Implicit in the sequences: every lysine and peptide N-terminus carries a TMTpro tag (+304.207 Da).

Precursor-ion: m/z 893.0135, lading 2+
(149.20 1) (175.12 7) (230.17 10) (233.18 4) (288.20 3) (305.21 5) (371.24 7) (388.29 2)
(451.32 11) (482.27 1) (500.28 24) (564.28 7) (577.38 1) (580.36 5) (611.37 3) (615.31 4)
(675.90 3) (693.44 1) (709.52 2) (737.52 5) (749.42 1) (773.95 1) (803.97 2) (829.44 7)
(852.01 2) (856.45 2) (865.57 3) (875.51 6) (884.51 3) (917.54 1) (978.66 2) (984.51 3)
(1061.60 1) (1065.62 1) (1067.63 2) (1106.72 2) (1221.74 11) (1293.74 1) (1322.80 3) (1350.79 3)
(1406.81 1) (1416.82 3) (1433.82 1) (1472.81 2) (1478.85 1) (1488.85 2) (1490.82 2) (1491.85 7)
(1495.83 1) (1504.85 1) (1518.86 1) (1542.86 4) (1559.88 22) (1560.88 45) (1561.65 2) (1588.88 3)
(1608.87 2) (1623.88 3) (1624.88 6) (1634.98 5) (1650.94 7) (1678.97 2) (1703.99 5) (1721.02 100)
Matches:
1) KQLQDEM(+15.99)LR - 90%
Chemical formula: C64[13C]14H135N17[15N]4O23S
Calculated monoisotopic mass: 1784.0111 Da
Share of listed intensity explained: 26%
Bonds covered: 8 of 8
Protein: Prelamin-A/C (Lmna, P48678)
Position in protein: 181-189
Organism: Mus musculus
Measured neutral mass: 1784.012 Da
Residues whose order the peaks leave open: none
Identified fragments: y(1) 175.12, y(2) 288.20, y(4) 564.28, b(1) 737.52, b(2) 865.57, b(3) 978.66, b(4) 1106.72, b(5) 1221.74, b(5)++ 611.37, b(6) 1350.79, b(6)++ 675.90, b(7)++ 749.42, y(3)-CH4SO 371.24, y(4)-CH4SO 500.28, y(5)-CH4SO 615.31, y(7)-CH4SO 856.45, y(8)-CH4SO 984.51, b(7)-CH4SO 1433.82, a(1) 709.52, a(6) 1322.80, tag ion 305.21

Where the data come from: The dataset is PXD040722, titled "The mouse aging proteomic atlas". The sample was taken from Mus musculus. The sample: strain: C57BL/6J; genotype: wild type; mixed in run: ages 6, 15, 24 and 30 months. Digested with trypsin. Spectrometer: Orbitrap Fusion Lumos.